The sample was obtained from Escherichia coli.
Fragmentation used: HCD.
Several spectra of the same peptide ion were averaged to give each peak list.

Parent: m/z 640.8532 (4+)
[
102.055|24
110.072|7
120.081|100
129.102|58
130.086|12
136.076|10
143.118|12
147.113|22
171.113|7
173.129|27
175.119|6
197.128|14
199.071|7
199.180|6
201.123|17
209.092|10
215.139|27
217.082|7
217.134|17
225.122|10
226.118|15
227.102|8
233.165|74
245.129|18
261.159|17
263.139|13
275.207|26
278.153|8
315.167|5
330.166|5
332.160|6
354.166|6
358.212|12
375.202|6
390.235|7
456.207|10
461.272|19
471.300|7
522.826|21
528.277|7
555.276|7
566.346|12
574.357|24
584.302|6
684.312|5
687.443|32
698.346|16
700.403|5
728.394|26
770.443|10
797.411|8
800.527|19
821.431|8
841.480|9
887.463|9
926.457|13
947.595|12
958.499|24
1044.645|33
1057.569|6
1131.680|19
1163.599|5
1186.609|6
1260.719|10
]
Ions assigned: 120.08 (immonium F); 233.17 (a2); 129.10 (y1-18); 1044.65 (y9); 687.44 (y6); 275.21 (y2); 102.06 (immonium E); 574.36 (y5); 147.11 (y1); 522.83 (y9(2+)); 461.27 (y4); 1131.68 (y10); 800.53 (y7); 245.13 (int PF); 261.16 (b2); 217.13 (int PF-28); 566.35 (y10(2+)); 143.12 (int AV-28); 130.09 (y1-17); 358.21 (int PFI); 947.60 (y8); 1260.72 (y11); 456.21 (int PETGA); 209.09 (int PE-18); 227.10 (int PE); 390.24 (y3); 217.08 (int ES); 555.28 (int PETGAV); 471.30 (int PFIL); 171.11 (int AV); 199.07 (int ES-18); 332.16 (int SPF); 584.30 (b5-17); 315.17 (int ADK); 330.17 (int LES)
Peptide candidates:
1. FIN[+0.9840]KPETGAVELESPFILLADKK (secure, 99%)
Chemical formula: C119H190N26O36 | Monoisotopic mass: 2559.3836 Da | Intensity explained: 67% | Bond coverage: 12 of 22 | Species: Escherichia coli | Stretches of unproven order: F1-I2, N3-L12